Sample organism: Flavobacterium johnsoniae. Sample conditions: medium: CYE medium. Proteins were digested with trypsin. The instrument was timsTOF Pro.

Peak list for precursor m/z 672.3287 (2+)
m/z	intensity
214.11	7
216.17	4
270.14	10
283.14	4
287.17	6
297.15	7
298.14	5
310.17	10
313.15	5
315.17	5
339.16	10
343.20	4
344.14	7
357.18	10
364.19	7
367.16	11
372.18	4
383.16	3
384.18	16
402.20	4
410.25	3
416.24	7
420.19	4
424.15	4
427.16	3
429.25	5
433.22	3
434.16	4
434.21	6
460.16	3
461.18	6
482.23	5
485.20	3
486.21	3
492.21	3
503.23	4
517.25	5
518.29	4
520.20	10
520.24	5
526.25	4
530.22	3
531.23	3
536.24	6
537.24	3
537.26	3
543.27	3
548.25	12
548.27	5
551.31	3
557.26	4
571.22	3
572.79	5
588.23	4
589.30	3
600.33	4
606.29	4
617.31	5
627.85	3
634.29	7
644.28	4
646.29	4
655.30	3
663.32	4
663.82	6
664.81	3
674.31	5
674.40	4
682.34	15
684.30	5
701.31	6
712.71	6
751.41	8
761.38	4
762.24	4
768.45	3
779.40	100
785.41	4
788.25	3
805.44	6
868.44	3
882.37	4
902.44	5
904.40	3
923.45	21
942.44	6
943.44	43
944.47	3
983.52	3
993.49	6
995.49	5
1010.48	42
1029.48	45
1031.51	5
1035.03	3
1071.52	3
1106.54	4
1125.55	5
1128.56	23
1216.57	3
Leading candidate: TNVSYPGSDYIK, probability 0.85
Formula: C60H90N14O21
Monoisotopic mass: 1342.6405 Da
Precursor error: +1.7 ppm
Share of listed intensity explained: 32%
Backbone bonds with an ion: 5 of 11
Protein: Lipocalin-like domain-containing protein (SAMN05444388_103242, A0A1M5KWN4)
Location: 49-60
Measured neutral mass: 1342.643 Da
Termini: one end was not made by the enzyme
Interpreted peaks: 779.40 (y7), 1029.48 (y9), 1128.56 (y10), 384.18 (b4-H2O), 682.34 (y6), 287.17 (a3), 663.82 (precursor-NH3++), 942.44 (y8), 298.14 (b3-NH3), 315.17 (b3), 402.20 (b4), 761.38 (y7-H2O), 663.32 (precursor-H2O++)